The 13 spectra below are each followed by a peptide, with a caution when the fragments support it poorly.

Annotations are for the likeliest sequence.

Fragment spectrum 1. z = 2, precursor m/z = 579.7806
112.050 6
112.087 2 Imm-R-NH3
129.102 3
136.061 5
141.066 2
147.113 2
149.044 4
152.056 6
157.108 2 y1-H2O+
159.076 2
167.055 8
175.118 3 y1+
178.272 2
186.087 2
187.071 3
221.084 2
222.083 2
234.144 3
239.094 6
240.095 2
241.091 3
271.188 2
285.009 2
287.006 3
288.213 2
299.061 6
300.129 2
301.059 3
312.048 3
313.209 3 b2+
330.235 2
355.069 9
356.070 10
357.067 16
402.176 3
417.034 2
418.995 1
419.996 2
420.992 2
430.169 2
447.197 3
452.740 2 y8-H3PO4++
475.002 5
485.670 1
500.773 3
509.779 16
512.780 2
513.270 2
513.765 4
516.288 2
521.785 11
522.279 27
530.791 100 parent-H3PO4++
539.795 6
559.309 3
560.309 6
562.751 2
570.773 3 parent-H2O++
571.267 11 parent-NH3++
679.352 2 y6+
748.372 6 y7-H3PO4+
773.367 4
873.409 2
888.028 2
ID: RRS(ph)FNVGSR, 90% / RRSFNVGS(ph)R, 5%
The site of the modification is ambiguous.
Monoisotopic mass: 1157.5455 Da

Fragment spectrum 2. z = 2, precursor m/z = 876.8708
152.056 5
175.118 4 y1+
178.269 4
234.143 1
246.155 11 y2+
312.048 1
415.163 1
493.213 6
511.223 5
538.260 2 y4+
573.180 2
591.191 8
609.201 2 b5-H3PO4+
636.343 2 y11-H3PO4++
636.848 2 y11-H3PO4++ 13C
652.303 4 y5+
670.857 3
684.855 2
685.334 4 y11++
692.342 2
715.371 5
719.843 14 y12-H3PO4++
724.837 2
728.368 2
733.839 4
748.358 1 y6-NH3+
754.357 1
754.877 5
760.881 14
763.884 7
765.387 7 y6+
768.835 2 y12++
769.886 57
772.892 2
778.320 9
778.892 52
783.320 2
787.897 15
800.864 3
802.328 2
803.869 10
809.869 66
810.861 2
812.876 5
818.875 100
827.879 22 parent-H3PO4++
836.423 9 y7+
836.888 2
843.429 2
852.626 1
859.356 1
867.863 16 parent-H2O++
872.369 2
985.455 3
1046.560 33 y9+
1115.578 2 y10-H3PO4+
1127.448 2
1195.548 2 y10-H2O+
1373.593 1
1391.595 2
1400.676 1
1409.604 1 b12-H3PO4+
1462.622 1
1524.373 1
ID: ESS(ph)RS(ph)PIALNYEAR, 95% / ES(ph)SRS(ph)PIALNYEAR, 5%
The site of the modification is ambiguous.
Monoisotopic mass: 1751.7281 Da

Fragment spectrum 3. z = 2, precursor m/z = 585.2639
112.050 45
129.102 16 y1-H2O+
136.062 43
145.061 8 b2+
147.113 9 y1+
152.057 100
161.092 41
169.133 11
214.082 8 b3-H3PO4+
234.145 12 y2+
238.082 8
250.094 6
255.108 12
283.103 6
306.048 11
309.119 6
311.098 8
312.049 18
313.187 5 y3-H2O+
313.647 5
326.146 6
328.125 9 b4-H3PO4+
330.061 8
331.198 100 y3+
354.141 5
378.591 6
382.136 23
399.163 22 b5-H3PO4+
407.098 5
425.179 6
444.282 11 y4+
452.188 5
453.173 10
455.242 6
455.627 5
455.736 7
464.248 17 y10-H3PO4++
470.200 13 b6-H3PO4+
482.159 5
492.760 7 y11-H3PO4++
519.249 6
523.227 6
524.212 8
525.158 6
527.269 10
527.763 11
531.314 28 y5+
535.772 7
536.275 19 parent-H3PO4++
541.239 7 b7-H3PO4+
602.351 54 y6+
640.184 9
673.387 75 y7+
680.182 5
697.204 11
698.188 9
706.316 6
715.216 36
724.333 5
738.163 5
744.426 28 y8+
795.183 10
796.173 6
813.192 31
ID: SGS(ph)NAAASLPSK, 98%
Monoisotopic mass: 1168.5125 Da

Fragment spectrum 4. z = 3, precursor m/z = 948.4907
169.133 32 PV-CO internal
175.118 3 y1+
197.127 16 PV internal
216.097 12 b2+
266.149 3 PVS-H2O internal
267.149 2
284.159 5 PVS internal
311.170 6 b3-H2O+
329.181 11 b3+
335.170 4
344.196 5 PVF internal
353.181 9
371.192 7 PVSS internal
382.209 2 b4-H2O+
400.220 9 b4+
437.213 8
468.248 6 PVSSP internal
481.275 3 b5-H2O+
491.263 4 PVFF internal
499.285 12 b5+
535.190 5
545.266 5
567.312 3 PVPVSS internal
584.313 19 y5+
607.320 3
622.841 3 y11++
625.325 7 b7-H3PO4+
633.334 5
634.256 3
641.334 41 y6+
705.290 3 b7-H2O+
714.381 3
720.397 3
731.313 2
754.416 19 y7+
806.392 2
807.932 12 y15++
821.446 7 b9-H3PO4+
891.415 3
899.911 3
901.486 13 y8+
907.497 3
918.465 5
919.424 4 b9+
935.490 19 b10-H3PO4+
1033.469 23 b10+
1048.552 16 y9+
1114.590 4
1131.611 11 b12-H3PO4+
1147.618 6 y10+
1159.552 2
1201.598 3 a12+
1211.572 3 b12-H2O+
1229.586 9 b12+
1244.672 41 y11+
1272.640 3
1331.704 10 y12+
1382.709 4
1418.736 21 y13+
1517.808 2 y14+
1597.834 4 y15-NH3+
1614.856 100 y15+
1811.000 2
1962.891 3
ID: TNIAVGS(ph)PVNPVPVSSPVFFIGPSPQR, 99%
Monoisotopic mass: 2842.4419 Da

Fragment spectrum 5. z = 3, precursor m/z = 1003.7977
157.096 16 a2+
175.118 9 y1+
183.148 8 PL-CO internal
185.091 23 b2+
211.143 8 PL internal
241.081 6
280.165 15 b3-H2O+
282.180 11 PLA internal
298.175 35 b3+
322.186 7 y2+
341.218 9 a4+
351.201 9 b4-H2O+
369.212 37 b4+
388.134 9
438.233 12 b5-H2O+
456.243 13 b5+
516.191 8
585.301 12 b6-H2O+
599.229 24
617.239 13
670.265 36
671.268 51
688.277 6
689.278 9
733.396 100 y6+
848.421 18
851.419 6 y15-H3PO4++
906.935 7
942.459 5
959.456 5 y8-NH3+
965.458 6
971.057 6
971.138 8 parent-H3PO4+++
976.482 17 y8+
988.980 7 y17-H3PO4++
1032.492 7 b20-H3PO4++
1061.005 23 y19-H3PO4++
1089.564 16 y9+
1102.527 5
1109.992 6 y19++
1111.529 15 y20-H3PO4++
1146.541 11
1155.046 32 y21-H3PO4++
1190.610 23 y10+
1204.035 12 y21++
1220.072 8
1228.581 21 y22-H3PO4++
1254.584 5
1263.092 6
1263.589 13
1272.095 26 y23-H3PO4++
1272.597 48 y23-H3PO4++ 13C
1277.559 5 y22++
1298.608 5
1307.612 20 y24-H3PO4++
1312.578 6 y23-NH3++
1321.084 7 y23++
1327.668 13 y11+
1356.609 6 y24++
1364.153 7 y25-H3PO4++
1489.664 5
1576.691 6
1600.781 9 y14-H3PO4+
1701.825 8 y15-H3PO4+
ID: SPLASFSTGSFQTGS(ph)FHTLQDPTNVFR, 85% / SPLASFSTGSFQT(ph)GSFHTLQDPTNVFR, 15%
The site of the modification is ambiguous.
Monoisotopic mass: 3008.3706 Da

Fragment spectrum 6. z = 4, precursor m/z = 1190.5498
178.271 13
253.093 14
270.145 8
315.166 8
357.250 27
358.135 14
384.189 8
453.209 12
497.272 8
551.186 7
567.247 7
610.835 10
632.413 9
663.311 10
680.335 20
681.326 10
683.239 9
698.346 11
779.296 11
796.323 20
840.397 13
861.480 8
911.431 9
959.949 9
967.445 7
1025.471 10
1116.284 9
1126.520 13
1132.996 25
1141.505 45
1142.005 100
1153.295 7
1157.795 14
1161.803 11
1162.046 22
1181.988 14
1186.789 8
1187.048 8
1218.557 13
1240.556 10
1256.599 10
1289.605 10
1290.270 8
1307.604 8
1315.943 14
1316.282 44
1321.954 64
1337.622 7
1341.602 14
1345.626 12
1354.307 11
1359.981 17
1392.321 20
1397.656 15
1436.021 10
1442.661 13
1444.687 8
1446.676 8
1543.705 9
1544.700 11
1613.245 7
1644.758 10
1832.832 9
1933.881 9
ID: no reliable match

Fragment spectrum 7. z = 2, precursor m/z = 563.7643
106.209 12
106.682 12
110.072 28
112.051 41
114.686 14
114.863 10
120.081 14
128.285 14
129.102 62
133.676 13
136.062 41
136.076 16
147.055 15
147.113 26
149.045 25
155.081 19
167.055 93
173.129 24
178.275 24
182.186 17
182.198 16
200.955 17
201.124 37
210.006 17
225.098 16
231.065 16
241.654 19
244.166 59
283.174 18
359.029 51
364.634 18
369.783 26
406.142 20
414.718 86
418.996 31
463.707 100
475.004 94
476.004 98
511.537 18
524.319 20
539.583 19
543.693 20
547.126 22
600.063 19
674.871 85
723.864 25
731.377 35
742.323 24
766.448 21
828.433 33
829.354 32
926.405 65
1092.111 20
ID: unassigned

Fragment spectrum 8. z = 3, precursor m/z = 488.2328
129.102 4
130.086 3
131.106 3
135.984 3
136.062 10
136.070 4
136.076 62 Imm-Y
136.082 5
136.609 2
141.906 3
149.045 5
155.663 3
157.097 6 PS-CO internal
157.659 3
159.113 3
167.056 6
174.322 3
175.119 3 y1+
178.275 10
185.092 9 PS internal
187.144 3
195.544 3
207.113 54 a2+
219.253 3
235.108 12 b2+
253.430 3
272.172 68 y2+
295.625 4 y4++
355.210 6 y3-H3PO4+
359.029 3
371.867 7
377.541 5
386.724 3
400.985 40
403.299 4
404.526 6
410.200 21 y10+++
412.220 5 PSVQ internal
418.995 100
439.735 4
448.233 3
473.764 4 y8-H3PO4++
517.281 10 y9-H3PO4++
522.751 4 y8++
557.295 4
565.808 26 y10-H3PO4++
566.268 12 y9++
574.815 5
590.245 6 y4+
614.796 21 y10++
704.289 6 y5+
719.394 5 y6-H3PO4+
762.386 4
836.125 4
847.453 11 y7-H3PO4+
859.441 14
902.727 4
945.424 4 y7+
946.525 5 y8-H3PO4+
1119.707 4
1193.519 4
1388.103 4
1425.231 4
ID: YAPSVQLNHT(ph)PR, 99%
Monoisotopic mass: 1461.6766 Da

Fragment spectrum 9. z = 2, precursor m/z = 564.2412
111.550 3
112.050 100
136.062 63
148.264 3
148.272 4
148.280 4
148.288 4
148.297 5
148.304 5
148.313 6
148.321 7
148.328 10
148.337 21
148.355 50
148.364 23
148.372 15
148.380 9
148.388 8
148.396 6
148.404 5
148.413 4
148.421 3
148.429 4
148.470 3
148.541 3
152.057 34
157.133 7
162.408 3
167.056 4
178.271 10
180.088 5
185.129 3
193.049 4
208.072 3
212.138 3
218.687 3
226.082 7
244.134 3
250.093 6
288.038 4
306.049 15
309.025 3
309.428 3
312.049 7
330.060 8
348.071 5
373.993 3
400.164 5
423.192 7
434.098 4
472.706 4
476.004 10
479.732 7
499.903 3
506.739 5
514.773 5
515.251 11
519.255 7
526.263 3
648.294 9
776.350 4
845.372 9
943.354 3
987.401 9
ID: unassigned

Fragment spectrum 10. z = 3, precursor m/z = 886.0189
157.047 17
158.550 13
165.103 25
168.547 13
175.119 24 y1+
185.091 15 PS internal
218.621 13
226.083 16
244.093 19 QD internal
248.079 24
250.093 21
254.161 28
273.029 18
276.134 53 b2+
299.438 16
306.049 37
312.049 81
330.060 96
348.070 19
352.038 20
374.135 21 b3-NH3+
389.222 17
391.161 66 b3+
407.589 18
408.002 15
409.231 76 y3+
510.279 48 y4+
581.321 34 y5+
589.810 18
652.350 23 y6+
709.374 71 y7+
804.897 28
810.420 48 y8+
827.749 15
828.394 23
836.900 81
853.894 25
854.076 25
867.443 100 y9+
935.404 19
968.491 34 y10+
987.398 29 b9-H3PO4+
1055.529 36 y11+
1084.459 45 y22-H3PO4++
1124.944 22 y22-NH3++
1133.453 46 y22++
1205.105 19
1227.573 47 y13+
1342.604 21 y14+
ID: FQDPSDS(ph)DLNDDGDSTGTGAATPHR, 75% / FQDPS(ph)DSDLNDDGDSTGTGAATPHR, 20%
The site of the modification is ambiguous.

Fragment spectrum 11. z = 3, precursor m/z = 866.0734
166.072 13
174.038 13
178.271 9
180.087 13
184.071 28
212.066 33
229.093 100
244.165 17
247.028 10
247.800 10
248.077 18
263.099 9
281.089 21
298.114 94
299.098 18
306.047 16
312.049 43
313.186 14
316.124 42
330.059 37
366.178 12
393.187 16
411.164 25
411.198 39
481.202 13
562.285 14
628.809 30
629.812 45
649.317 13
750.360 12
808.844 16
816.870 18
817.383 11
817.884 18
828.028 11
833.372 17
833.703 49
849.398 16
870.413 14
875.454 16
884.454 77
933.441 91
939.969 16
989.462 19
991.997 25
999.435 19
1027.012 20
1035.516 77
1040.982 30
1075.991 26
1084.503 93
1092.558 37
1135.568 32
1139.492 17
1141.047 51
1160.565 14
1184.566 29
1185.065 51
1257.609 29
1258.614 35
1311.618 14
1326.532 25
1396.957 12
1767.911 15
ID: none found

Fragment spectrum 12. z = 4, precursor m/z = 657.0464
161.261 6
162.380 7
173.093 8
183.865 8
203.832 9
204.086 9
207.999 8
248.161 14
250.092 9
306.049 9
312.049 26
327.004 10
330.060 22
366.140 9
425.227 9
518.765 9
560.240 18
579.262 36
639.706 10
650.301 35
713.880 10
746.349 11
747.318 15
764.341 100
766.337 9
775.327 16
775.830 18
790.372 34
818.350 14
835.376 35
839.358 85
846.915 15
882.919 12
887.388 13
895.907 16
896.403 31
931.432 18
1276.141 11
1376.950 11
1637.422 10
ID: no confident match

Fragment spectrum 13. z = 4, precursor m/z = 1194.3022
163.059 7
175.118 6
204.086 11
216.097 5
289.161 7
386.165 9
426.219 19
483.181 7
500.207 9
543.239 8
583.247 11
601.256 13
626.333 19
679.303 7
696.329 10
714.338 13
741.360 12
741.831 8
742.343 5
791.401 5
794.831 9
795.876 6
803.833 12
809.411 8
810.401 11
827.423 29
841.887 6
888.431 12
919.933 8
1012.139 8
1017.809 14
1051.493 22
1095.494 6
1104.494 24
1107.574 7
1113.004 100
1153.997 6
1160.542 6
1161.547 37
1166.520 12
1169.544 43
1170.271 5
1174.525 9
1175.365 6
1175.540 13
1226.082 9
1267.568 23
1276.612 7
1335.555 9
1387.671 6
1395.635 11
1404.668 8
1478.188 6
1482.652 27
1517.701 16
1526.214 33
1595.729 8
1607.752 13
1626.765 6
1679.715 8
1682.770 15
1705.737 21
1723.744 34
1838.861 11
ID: no confident match

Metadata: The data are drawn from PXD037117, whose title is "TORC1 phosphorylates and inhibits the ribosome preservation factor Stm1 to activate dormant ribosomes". Species in the dataset: Saccharomyces cerevisiae and Homo sapiens. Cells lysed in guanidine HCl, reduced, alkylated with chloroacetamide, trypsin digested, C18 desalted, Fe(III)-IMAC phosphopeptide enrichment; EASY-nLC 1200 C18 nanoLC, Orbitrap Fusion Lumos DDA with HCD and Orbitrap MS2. These spectra were measured on Orbitrap Fusion Lumos.